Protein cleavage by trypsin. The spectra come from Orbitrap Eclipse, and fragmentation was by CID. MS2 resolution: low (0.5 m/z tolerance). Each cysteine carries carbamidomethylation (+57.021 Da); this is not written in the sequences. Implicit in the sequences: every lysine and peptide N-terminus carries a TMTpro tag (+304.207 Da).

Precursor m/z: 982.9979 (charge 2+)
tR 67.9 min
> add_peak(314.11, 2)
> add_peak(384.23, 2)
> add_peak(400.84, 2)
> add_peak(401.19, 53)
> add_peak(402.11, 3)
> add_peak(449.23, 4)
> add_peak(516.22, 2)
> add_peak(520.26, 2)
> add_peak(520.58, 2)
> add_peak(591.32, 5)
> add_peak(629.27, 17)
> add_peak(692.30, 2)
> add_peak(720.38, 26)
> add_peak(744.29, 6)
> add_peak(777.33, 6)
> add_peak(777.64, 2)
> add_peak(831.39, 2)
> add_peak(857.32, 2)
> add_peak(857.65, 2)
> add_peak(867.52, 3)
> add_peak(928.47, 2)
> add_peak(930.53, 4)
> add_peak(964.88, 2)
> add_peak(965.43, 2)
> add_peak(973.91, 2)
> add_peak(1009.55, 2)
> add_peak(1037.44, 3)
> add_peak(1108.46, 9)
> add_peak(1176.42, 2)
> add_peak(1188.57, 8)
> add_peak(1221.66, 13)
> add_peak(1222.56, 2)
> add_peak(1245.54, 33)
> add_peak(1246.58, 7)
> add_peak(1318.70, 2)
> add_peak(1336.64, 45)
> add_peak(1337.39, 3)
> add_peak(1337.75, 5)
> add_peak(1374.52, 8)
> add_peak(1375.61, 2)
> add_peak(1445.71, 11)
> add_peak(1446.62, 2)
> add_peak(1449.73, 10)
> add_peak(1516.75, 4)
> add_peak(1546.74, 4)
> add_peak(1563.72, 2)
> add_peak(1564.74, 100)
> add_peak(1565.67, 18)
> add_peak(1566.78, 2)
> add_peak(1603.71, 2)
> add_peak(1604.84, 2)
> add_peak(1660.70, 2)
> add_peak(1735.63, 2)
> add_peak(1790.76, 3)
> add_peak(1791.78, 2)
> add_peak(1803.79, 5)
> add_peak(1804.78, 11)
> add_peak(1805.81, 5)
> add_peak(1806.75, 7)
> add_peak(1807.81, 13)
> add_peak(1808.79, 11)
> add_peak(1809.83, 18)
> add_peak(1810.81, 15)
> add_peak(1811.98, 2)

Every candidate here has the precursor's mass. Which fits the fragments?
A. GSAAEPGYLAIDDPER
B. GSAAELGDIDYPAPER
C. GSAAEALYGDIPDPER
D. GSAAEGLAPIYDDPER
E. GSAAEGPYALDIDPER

The answer is E, GSAAEGPYALDIDPER. Matched b and y ions: 18 for A, 12 for B, 14 for C, 16 for D and 24 for E.

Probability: 0.99
Fragment annotation:
401.19  y3 +PER
516.22  y4 +D
629.27  y5 +I
744.29  y6 +D
857.32  y7 +L
928.47  y8 +A
1188.57  y10 +PY
1245.54  y11 +G
1374.52  y12 +E
1445.71  y13 +A
1516.75  y14 +A
1603.71  y15 +S
449.23  b2 +GS
520.26  b3 +A
591.32  b4 +A
720.38  b5 +E
777.33  b6 +G
1037.44  b8 +PY
1108.46  b9 +A
1221.66  b10 +L
1336.64  b11 +D
1449.73  b12 +I
1564.74  b13 +D
1790.76  b15 +PE
384.23  y3-17
1318.70  b11-18
1546.74  b13-18
692.30  a5
402.11  y3 M+1
1222.56  b10 M+1
1246.58  y11 M+1
1375.61  y12 M+1
1446.62  y13 M+1
1565.67  b13 M+1
1604.84  y15 M+1
1791.78  b15 M+1